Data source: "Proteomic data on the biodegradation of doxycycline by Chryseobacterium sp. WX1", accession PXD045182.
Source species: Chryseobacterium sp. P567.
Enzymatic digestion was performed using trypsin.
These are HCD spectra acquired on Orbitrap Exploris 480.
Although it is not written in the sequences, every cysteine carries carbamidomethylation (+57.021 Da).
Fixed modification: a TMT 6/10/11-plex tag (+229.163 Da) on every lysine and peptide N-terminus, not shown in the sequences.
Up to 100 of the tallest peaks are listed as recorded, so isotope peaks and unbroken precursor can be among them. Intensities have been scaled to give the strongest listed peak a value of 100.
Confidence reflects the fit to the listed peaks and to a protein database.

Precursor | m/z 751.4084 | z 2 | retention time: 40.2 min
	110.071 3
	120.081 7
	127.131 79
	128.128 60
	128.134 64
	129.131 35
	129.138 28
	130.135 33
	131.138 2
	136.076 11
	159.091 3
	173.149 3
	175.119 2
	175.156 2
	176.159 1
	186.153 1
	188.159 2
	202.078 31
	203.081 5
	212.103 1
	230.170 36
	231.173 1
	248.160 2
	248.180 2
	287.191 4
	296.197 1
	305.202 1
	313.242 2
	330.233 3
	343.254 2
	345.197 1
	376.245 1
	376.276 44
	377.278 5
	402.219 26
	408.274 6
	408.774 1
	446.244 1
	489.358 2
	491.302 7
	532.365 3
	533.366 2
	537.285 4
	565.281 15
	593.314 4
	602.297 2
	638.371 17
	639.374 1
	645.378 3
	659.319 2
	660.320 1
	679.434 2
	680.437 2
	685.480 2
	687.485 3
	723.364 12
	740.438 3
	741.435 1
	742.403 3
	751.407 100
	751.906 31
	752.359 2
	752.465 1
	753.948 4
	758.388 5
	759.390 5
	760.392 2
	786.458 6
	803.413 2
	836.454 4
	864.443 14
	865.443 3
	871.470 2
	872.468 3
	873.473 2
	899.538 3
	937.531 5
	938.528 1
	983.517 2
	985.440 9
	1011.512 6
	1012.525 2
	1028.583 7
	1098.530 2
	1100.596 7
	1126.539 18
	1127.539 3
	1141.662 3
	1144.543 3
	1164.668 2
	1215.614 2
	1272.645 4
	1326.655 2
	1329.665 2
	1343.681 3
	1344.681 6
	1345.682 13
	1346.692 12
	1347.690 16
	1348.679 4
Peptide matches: {"GDYWIFDK": "90%"}
Modifications: only the fixed ones
Chemical formula: C67[13C]8H106N12[15N]2O18
Monoisotopic mass: 1500.8019 Da
Share of listed intensity explained: 73%
Cleavages seen: 6 of 7
Precursor neutral mass: 1500.802 Da
Residues the ladder does not order: W4-I5
Fragment assignments: immonium F 120.081 | reporter 127.131 | reporter 128.128 | reporter 128.134 | reporter 129.131 | reporter 129.138 | reporter 130.135 | reporter 131.138 | immonium Y 136.076 | immonium W 159.091 | intact tag 230.170 | intact tag 13C 231.173 | b1 287.191 | y1 376.276 | y1 13C 377.278 | b2 402.219 | y2 491.302 | a3 537.285 | b3 565.281 | y3 638.371 | y3 13C 639.374 | precursor-H2O^2+ 742.403 | precursor^2+ 751.407 | precursor^2+ 13C 751.906 | a5 836.454 | b5 864.443 | b5 13C 865.443 | y5 937.531 | y5 13C 938.528 | a6 983.517 | b6 1011.512 | y6 1100.596 | b7 1126.539 | b7 13C 1127.539 | y7 1215.614